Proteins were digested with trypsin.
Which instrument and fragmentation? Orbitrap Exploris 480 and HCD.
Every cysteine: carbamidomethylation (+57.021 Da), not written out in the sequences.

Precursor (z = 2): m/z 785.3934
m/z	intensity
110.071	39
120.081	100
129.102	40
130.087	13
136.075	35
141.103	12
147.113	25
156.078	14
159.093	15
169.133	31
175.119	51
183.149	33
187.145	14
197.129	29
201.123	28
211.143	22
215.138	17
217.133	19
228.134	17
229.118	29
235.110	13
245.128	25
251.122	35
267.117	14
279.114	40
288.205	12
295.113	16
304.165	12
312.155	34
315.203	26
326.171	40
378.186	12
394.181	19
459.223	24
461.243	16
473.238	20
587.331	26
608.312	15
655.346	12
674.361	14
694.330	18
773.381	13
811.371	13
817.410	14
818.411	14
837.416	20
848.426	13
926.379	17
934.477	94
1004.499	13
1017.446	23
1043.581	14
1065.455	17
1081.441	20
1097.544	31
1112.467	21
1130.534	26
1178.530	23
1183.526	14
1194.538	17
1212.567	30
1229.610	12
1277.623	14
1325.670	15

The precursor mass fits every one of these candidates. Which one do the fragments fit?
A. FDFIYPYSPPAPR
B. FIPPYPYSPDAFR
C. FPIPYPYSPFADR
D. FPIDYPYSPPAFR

Pick D, FPIDYPYSPPAFR.

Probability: 99%
Interpreted peaks: 120.081 imm(F), 136.075 imm(Y), 175.119 y1, 217.133 a2, 245.128 b2, 326.171 int. PID, 473.238 b4, 587.331 y5, 674.361 y6, 837.416 y7, 934.477 y8, 1097.544 y9, 1212.567 y10